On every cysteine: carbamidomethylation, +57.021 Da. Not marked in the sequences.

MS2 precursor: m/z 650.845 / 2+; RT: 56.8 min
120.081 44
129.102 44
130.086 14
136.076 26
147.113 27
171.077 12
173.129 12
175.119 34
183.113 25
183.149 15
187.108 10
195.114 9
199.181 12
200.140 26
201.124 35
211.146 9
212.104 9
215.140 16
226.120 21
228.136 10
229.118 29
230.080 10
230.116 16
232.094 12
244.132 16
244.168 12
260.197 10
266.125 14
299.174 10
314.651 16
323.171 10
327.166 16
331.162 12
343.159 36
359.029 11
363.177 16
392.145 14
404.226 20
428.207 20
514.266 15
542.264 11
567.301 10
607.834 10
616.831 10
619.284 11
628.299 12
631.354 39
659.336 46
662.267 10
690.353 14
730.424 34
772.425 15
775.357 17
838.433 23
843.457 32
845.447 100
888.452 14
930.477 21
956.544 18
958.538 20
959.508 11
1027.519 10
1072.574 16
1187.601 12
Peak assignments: 175.12 -> y1; 404.23 -> y4; 631.35 -> y6; 730.42 -> y7; 845.45 -> y8; 958.54 -> y9; 1072.57 -> y10; 1187.60 -> y11; 229.12 -> b2; 343.16 -> b3; 201.12 -> a2; 299.17 -> int. NIA
Peptide call: LDNIDVNIAGTR (prob. 99%)
Modifications: none
Formula: C54H93N17O20
Calculated mass: 1299.6783 Da
Backbone bonds with an ion: 8 of 11
Source protein: ATP-binding cassette, regulator of translational elongation (GCN20, A0ABP0AUY1)
Location: 212-223
Order not fixed by the main ion series: N7-I8, A9-T11

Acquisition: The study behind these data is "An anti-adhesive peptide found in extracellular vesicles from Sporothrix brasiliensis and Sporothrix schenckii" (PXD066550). Material from Sporothrix sp. was analysed. Digestion of the proteins employed trypsin. The mass spectrometer used was Orbitrap Exploris 480, with HCD as the fragmentation method.